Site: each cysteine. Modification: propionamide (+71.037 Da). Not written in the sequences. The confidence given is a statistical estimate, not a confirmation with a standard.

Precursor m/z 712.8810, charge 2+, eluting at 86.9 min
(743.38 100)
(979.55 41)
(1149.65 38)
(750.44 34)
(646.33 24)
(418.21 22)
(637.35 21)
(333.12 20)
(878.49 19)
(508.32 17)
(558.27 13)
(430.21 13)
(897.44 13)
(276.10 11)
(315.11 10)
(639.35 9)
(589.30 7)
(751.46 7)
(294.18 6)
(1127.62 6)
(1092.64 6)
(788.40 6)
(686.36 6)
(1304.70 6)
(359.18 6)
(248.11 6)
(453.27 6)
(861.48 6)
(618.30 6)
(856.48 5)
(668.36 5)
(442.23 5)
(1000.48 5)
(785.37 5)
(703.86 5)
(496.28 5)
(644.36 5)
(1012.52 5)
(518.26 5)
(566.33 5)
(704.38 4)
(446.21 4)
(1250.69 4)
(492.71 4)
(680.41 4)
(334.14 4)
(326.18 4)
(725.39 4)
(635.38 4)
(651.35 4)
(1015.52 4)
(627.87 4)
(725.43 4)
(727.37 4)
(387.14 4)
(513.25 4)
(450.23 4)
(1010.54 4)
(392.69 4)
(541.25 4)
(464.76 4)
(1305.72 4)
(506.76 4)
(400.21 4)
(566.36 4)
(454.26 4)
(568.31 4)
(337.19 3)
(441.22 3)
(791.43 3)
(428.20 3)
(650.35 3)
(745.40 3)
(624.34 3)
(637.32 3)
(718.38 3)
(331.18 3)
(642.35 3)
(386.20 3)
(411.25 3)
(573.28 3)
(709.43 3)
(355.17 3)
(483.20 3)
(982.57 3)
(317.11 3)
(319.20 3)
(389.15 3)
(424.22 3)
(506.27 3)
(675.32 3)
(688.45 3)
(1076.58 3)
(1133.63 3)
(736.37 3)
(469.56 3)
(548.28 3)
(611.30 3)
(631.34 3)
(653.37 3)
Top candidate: CTGLTQIETLFK (99%)
Elemental formula: C63H105N15O20S
Explained intensity: 39%
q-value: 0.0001
Protein match: Creatine kinase B-type (CKB, P12277)
Position in protein: 254-265
Organism: Homo sapiens
Order not shown by the fragments: T9-L10, F11-K12
Assignments: 276.10 b2+, 294.18 y2+, 315.11 b3-H2O+, 333.12 b3+, 418.21 a4+, 428.20 b4-H2O+, 446.21 b4+, 508.32 y4+, 566.33 y10-H2O++, 637.35 y5+, 675.32 b6+, 703.86 parent-H2O++, 704.38 parent-NH3++, 750.44 y6+, 788.40 b7+, 861.48 y7-NH3+, 878.49 y7+, 979.55 y8+, 1000.48 b9-H2O+, 1092.64 y9+, 1149.65 y10+, 1250.69 y11+

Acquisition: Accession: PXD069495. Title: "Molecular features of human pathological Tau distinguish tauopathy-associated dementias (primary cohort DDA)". This sample is of Homo sapiens origin. Sample conditions: material: cerebral cortex; clinical group: Alzheimer disease; extract: sarkosyl-insoluble fraction. Digest: trypsin. MS/MS acquired on timsTOF Pro.